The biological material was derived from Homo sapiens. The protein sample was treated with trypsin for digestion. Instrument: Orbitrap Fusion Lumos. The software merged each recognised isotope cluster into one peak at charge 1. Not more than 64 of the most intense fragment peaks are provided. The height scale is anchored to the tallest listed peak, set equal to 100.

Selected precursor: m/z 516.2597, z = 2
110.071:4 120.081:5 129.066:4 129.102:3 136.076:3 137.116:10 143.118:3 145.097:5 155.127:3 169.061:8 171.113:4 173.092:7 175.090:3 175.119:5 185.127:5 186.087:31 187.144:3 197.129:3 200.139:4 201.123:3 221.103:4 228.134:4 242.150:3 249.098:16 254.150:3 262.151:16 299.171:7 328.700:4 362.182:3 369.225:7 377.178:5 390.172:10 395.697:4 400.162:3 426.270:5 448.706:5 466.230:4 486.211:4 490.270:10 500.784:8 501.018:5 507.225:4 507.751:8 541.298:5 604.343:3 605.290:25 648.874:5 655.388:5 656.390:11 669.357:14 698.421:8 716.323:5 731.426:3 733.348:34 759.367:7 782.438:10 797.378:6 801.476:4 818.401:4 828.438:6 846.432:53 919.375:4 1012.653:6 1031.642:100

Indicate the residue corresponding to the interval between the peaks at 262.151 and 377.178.
The match is aspartate (D): gap 115.027, residue mass 115.027.

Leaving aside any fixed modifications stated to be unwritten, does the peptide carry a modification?
Nope.

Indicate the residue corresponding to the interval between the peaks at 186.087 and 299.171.
The step is 113.084; leucine or isoleucine (L/I) has residue mass 113.084 and matches it.

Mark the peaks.
169.061 -> b2-NH3; 175.119 -> y1; 186.087 -> b2; 262.151 -> y2; 299.171 -> b3; 377.178 -> y3; 507.751 -> precursor-NH3^2; 605.290 -> y5; 716.323 -> y6-NH3; 733.348 -> y6; 846.432 -> y7

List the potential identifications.
GQLQDLDSR (99%)

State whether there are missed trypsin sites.
Missed sites: 0.